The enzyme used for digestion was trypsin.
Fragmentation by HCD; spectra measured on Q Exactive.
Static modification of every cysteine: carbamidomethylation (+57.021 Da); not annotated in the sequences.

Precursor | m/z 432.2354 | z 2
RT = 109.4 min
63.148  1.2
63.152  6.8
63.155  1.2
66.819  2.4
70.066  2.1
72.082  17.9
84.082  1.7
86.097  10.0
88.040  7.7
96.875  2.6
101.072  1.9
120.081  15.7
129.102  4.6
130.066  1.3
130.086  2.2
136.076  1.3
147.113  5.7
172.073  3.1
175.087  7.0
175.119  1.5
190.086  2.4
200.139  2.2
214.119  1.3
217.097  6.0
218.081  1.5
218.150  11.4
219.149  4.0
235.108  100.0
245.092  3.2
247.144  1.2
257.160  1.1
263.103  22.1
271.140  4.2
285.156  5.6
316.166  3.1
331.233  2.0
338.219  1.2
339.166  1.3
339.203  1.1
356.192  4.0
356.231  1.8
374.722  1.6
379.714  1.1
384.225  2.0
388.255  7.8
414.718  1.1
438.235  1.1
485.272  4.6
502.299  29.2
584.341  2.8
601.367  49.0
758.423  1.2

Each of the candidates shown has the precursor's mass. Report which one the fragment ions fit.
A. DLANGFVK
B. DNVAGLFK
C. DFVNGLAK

Best fit: C
Ion types: b and y; matched: 2 for A, 2 for B and 8 for C.

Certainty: 0.99
Matched peaks:
147.113: y(1)
218.150: y(2)
331.233: y(3)
388.255: y(4)
502.299: y(5)
601.367: y(6)
374.722: y(7) 2+
263.103: b(2)
129.102: y(1)-H2O
130.086: y(1)-NH3
200.139: y(2)-H2O
485.272: y(5)-NH3
584.341: y(6)-NH3
245.092: b(2)-H2O
88.040: a(1)
235.108: a(2)
172.073: internal NG
214.119: internal VN
219.149: internal FV-CO
247.144: internal FV
271.140: internal VNG
285.156: internal NGL
356.192: internal NGLA
384.225: internal VNGL
72.082: imm(V)
84.082: imm(K-NH3)
86.097: imm(L/I)
120.081: imm(F)